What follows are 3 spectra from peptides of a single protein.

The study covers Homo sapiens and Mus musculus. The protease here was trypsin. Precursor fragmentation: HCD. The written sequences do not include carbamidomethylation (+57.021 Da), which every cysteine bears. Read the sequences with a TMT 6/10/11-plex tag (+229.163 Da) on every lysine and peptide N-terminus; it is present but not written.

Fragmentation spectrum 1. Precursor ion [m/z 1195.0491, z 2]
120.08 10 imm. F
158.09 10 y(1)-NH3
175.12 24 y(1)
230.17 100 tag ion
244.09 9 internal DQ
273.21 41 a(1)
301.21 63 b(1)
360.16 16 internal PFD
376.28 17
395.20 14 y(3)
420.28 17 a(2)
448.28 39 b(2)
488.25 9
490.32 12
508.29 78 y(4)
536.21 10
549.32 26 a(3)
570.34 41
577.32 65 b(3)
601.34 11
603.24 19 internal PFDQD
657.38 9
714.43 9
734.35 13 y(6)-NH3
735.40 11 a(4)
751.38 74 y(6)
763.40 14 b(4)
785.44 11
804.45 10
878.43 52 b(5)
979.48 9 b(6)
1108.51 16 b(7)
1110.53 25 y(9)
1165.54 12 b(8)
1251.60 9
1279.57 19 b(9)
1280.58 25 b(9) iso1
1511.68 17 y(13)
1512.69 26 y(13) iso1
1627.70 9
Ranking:
1. AFEWDTEGNPFDQDIYGR (0.99)

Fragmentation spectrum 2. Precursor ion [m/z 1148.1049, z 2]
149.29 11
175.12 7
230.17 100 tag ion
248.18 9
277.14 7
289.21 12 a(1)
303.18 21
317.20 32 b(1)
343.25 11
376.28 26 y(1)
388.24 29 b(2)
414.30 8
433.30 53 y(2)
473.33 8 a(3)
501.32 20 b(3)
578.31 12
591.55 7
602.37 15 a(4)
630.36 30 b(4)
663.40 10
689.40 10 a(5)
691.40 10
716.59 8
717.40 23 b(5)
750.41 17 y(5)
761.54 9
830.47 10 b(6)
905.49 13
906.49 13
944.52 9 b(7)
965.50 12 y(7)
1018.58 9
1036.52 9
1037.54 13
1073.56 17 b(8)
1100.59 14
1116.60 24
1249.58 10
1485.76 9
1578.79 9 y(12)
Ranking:
1. SALQ[Deamidated]SINEWASQTTDGK (0.90)

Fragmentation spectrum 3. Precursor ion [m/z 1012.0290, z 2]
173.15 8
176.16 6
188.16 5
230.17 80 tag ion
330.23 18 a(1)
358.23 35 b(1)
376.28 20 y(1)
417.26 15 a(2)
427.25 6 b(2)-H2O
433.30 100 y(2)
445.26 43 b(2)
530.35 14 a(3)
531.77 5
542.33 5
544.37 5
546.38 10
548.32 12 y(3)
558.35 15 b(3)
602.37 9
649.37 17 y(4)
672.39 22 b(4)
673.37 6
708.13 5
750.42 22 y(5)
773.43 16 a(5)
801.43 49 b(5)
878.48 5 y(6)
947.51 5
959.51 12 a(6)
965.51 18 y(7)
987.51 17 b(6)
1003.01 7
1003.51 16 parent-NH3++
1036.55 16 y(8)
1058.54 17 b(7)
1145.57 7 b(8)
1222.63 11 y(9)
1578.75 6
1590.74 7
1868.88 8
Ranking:
1. QSINEWASQTTDGK (0.99)

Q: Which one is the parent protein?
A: Serpin H1 (Serpinh1, P19324, Mus musculus).

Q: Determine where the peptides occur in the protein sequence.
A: SALQSINEWASQTTDGK (167-183), QSINEWASQTTDGK (170-183), AFEWDTEGNPFDQDIYGR (355-372).

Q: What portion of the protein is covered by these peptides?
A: covered=35; length=417 residues; coverage=8%